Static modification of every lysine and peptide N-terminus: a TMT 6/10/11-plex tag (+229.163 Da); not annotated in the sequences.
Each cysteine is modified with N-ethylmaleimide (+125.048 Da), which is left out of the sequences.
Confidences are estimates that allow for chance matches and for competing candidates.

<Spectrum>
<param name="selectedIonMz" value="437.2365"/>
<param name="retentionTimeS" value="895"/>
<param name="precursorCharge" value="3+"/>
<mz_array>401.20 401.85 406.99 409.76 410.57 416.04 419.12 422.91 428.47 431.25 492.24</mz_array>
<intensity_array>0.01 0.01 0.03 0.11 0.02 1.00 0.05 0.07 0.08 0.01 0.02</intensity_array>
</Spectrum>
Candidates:
#1 M(+15.99)DNYRIPR (prob. 60%)
#2 anything else (prob. 40%)
Peaks accounted for: 409.76 y(6)^2+, 492.24 b(2)

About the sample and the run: Organism(s): Mus musculus. Proteins were subjected to digestion with trypsin. Tandem mass spectra were obtained on LTQ Orbitrap Velos by means of CID fragmentation. Low-resolution MS/MS; allow 0.5 m/z on fragment masses.